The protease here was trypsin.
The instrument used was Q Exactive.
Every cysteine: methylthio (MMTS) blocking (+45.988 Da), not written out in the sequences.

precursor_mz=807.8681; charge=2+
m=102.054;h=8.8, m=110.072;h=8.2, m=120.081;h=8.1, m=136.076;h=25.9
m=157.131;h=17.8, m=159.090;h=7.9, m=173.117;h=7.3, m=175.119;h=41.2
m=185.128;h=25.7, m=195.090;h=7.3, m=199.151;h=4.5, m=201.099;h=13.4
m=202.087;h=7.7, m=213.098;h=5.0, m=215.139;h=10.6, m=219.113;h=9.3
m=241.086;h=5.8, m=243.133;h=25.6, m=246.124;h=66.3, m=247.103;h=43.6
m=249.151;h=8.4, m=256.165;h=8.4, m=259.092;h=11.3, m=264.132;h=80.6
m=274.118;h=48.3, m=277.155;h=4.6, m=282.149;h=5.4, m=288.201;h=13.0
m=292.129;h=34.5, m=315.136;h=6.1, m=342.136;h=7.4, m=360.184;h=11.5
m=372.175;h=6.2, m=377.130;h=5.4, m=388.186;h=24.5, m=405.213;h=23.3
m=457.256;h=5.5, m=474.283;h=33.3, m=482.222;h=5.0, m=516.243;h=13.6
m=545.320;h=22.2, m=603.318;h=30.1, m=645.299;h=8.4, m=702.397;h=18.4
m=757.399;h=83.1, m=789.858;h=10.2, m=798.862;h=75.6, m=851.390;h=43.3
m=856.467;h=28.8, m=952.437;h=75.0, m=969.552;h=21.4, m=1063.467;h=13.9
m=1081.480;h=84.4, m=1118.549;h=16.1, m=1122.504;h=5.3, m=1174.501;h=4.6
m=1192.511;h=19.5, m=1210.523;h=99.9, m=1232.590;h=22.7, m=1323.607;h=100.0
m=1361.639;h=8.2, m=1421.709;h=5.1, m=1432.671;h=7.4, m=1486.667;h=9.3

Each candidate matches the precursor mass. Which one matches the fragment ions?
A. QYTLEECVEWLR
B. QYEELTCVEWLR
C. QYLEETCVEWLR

C; QYLEETCVEWLR. Totals of matched b and y ions: 9 for A, 10 for B and 12 for C.

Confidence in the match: 99%
Fragment assignments:
102.054: immonium E
136.076: immonium Y
159.090: immonium W
175.119: y1
215.139: internal LE-CO
243.133: internal LE
259.092: internal EE
264.132: a2
274.118: b2-H2O
277.155: internal YL
288.201: y2
292.129: b2
372.175: internal LEE
388.186: b3-NH3
405.213: b3
457.256: y3-NH3
474.283: y3
516.243: b4-H2O
702.397: y5
798.862: precursor-H2O++
851.390: y6
952.437: y7
1063.467: y8-H2O
1081.480: y8
1192.511: y9-H2O
1210.523: y9
1323.607: y10
1486.667: y11